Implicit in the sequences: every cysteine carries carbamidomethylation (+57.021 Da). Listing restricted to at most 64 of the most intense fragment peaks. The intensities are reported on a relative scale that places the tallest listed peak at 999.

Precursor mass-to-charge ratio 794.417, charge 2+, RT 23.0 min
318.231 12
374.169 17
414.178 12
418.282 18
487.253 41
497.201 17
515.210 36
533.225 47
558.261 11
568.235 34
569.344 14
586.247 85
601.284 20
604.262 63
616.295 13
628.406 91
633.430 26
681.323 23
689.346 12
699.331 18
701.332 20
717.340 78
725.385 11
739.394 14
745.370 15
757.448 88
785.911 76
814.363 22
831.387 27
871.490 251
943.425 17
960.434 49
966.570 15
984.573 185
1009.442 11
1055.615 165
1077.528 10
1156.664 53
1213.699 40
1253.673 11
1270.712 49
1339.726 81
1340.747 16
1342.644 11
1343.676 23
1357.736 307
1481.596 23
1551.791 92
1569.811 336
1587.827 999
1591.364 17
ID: TESGGTALNEPLTAVK
Assignment confidence: 99%
Mods: none | Monoisotopic mass: 1586.8152 Da | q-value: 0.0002 | Precursor neutral mass: 1586.819 Da | Order not fixed by the main ion series: T1-E2, P11-A14, V15-K16
Annotated peaks:
1587.827: precursor
1357.736: y14
871.490: y8
984.573: y9
1055.615: y10
628.406: y6
757.448: y7
586.247: b7-H2O
1339.726: y14-H2O
717.340: b8
785.911: precursor-NH3++
604.262: b7
1156.664: y11
1270.712: y13
960.434: b10
533.225: b6
1213.699: y12
515.210: b6-H2O
831.387: b9
814.363: b9-NH3
699.331: b8-H2O
966.570: y9-H2O
689.346: a8
1253.673: y13-NH3
1342.644: b14

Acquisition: The sample was obtained from Phytophthora nicotianae. The study asks which membrane proteins of Phytophthora parasitica zoospores could mediate environmental sensing, and whether they are polarized between flagella and cell body. Flagella and cell bodies were separated by vortexing, enriched for membrane proteins, gel-fractionated into bands and analysed by label-free LC-MS/MS in four biological replicates per fraction. Sample details: material: zoospore flagella membrane fraction; time: zoospore stage; medium: V8 liquid medium, then 2% water agar for 7 days, zoospores released in water; extract: membrane-enriched (Mem-PER), SDS-PAGE gel band in-gel tryptic digest. Protease: trypsin. Source instrument: timsTOF Pro.